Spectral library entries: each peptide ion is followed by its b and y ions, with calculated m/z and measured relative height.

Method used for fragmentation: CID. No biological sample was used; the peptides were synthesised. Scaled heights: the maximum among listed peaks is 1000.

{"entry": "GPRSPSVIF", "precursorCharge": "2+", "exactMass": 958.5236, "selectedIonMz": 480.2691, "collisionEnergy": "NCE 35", "peakList": [[166.086, 100, "y1"], [279.170, 190, "y2"], [341.188, 140, "b7++"], [398.215, 1000, "b4"], [582.299, 20, "b6"], [681.368, 570, "b7"], [794.452, 230, "b8"]]}

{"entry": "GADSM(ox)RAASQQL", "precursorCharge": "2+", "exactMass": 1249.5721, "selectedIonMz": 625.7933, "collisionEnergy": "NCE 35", "peakList": [[244.093, 10, "b3"], [260.160, 150, "y2"], [353.153, 10, "b7++"], [388.219, 50, "y3"], [432.187, 10, "b9++"], [475.251, 270, "y4"], [478.160, 30, "b5"], [496.217, 100, "b10++"], [504.251, 150, "y9++"], [546.288, 130, "y5"], [560.246, 1000, "b11++"], [561.764, 80, "y10++"], [617.325, 340, "y6"], [634.261, 60, "b6"], [705.298, 150, "b7"], [773.426, 50, "y7"], [776.336, 770, "b8"], [863.368, 270, "b9"], [920.462, 20, "y8"], [991.426, 420, "b10"], [1007.494, 10, "y9"]]}

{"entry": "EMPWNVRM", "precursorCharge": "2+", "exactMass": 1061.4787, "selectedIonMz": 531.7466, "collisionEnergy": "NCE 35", "peakList": [[261.090, 70, "b2"], [306.159, 140, "y2"], [353.179, 10, "y5++"], [401.705, 1000, "y6++"], [405.228, 70, "y3"], [457.221, 40, "b7++"], [467.225, 20, "y7++"], [519.271, 60, "y4"], [705.350, 10, "y5"], [802.403, 190, "y6"], [913.435, 20, "b7"]]}

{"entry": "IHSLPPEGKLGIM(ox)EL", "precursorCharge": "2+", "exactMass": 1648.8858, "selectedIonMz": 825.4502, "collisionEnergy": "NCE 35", "peakList": [[251.150, 80, "b2"], [338.182, 60, "b3"], [408.180, 20, "y3"], [410.236, 10, "y7++"], [416.222, 20, "b8++"], [438.747, 10, "y8++"], [451.266, 130, "b4"], [480.269, 40, "b9++"], [503.268, 40, "y9++"], [521.264, 10, "y4"], [536.811, 40, "b10++"], [548.319, 130, "b5"], [551.794, 30, "y10++"], [565.322, 70, "b11++"], [578.285, 20, "y5"], [600.321, 30, "y11++"], [621.864, 30, "b12++"], [645.372, 20, "b6"], [691.370, 30, "y6"], [695.382, 100, "b13++"], [700.379, 60, "y13++"], [759.903, 280, "b14++"], [768.908, 240, "y14++"], [774.414, 40, "b7"], [876.486, 50, "y8"], [959.531, 20, "b9"], [1005.529, 10, "y9"], [1072.615, 30, "b10"], [1102.581, 50, "y10"], [1129.636, 10, "b11"], [1199.634, 1000, "y11"], [1242.720, 40, "b12"], [1312.718, 70, "y12"], [1389.756, 10, "b13"], [1399.750, 170, "y13"]]}

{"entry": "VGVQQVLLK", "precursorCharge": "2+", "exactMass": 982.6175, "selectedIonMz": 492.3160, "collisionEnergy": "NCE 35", "peakList": [[147.113, 148, "y1"], [157.097, 66, "b2"], [256.166, 180, "b3"], [260.197, 410, "y2"], [364.737, 131, "y6++"], [373.281, 328, "y3"], [384.224, 131, "b4"], [414.271, 656, "y7++"], [442.782, 115, "y8++"], [472.349, 312, "y4"], [512.283, 82, "b5"], [600.408, 606, "y5"], [611.351, 131, "b6"], [724.435, 295, "b7"], [728.466, 1000, "y6"], [827.535, 197, "y7"], [837.519, 377, "b8"], [884.556, 410, "y8"]]}

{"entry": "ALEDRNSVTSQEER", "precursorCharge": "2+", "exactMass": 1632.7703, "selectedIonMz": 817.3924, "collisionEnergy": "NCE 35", "peakList": [[304.162, 90, "y2"], [433.204, 20, "y3"], [561.263, 40, "y4"], [585.299, 50, "b5"], [603.297, 1000, "y10++"], [648.295, 90, "y5"], [660.811, 640, "y11++"], [699.342, 30, "b6"], [725.332, 40, "y12++"], [730.337, 10, "b13++"], [749.342, 140, "y6"], [781.874, 20, "y13++"], [786.374, 120, "b7"], [848.411, 50, "y7"], [885.442, 90, "b8"], [935.443, 90, "y8"], [986.490, 50, "b9"], [1049.486, 120, "y9"], [1073.522, 30, "b10"], [1201.581, 50, "b11"], [1330.623, 110, "b12"], [1459.666, 160, "b13"]]}

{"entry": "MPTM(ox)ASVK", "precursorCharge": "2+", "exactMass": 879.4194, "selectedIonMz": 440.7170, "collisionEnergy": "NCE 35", "peakList": [[147.113, 20, "y1"], [229.101, 110, "b2"], [246.181, 10, "y2"], [326.670, 130, "y6++"], [330.148, 30, "b3"], [333.213, 30, "y3"], [375.197, 1000, "y7++"], [404.250, 60, "y4"], [548.221, 10, "b5"], [551.286, 40, "y5"], [635.253, 30, "b6"], [652.333, 250, "y6"], [734.321, 30, "b7"], [749.386, 770, "y7"]]}

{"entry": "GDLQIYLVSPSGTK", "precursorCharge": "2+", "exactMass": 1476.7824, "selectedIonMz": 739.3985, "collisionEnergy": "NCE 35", "peakList": [[286.140, 20, "b3"], [414.198, 30, "b4"], [489.267, 390, "y5"], [527.282, 160, "b5"], [576.299, 1000, "y6"], [596.832, 40, "y11++"], [653.374, 30, "y12++"], [675.367, 280, "y7"], [690.346, 130, "b6"], [710.888, 20, "y13++"], [788.451, 190, "y8"], [803.430, 190, "b7"], [902.498, 790, "b8"], [951.515, 490, "y9"], [989.530, 320, "b9"], [1064.599, 120, "y10"], [1173.615, 10, "b11"], [1331.684, 10, "b13"]]}

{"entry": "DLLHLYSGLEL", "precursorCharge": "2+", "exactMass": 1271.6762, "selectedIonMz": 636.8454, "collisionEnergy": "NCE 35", "peakList": [[261.145, 70, "y2"], [374.229, 20, "y3"], [431.250, 20, "y4"], [450.235, 10, "b8++"], [479.261, 20, "b4"], [506.777, 220, "b9++"], [518.282, 90, "y5"], [522.790, 20, "y9++"], [571.298, 1000, "b10++"], [579.332, 20, "y10++"], [592.345, 40, "b5"], [681.345, 20, "y6"], [755.409, 190, "b6"], [842.441, 80, "b7"], [899.462, 70, "b8"], [931.488, 20, "y8"], [1012.546, 450, "b9"], [1044.572, 10, "y9"], [1141.589, 170, "b10"]]}